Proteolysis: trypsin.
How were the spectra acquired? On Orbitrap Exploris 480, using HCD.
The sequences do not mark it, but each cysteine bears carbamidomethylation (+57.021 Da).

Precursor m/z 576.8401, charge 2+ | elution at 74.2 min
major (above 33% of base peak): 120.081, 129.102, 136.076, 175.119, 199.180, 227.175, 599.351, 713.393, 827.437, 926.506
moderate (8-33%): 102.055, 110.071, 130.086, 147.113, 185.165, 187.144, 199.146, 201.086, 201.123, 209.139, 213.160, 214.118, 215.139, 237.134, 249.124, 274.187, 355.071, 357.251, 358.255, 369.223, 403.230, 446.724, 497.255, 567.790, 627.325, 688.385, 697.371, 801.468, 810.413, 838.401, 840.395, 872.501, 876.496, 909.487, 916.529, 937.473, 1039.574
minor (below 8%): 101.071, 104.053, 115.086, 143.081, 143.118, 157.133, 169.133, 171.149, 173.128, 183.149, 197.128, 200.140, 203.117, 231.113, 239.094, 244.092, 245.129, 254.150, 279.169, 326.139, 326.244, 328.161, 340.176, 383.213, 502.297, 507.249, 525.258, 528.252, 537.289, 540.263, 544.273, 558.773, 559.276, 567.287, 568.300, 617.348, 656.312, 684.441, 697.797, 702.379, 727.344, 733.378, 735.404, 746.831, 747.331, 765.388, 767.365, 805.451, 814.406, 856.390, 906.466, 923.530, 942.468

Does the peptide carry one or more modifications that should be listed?
The answer is no.

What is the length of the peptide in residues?
It has 10 residues.

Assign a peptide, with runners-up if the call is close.
LLVNNPVEVR, firm

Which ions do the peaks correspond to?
[(827.437, "y7"), (926.506, "y8"), (199.180, "a2"), (227.175, "b2"), (599.351, "y5"), (713.393, "y6"), (175.119, "y1"), (274.187, "y2"), (102.055, "immonium E"), (185.165, "int. LV-28"), (214.118, "int. VN"), (909.487, "y8-17"), (810.413, "y7-17"), (403.230, "y3"), (213.160, "int. LV"), (169.133, "int. PV-28"), (328.161, "int. VNN"), (197.128, "int. PV"), (502.297, "y4"), (326.244, "b3")]
Probable second peptide in the scan: QRNEQAEAIAEELVK, 3+, precursor 576.63. Ions: y1 147.113, b4 528.252, y5 617.348, b5 656.312, y6 688.385, b6 727.344, y7 801.468, b7 856.390